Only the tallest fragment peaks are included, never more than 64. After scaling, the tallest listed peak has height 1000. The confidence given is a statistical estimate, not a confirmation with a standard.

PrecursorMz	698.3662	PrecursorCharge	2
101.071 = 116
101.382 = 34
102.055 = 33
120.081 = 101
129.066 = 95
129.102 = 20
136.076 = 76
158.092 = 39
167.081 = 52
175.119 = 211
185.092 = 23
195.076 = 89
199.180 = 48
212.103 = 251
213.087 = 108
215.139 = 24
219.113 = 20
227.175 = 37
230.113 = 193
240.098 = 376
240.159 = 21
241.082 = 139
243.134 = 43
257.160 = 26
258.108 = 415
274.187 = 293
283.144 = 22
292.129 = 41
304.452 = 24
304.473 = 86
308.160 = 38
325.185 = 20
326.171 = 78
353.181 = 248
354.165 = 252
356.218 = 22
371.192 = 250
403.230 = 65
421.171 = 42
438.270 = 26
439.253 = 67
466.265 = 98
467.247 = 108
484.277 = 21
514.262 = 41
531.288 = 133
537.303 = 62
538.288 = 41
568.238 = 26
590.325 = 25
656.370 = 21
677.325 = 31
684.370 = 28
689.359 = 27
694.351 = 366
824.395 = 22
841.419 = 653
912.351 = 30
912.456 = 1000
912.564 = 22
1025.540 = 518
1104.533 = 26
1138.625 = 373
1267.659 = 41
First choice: QELLAFYQEVR - 99%
Theoretical neutral mass: 1394.7194 Da | Error: -1.1 ppm | Protein: Gas vesicle protein GvpC (gvpC, A0ACC7S114) | Species: Dolichospermum flos-aquae | Order taken from the database: none
Peak assignments:
  101.071 a1
  102.055 immonium E
  120.081 immonium F
  136.076 immonium Y
  158.092 y1-NH3
  175.119 y1
  199.180 int LL-CO
  215.139 int EL-CO
  219.113 int AF
  227.175 int LL
  230.113 a2
  240.098 b2-H2O
  241.082 b2-NH3
  243.134 int EL
  257.160 y2-NH3
  258.108 b2
  274.187 y2
  292.129 int YQ
  353.181 b3-H2O
  354.165 b3-NH3
  356.218 int ELL
  371.192 b3
  403.230 y3
  421.171 int YQE
  466.265 b4-H2O
  467.247 b4-NH3
  484.277 b4
  514.262 y4-NH3
  531.288 y4
  537.303 b5-H2O
  538.288 b5-NH3
  568.238 int FYQE
  677.325 y5-NH3
  684.370 b6-H2O
  689.359 p-H2O(2+)
  694.351 y5
  824.395 y6-NH3
  841.419 y6
  912.456 y7
  1025.540 y8
  1104.533 b9-H2O
  1138.625 y9
  1267.659 y10

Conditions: In terms of species, the sample is from Dolichospermum flos-aquae 04-10. Sample details: material: purified gas vesicles; treatment: cross-linker BS3. The digestion used trypsin. The spectra come from Q Exactive HF, and fragmentation was by HCD.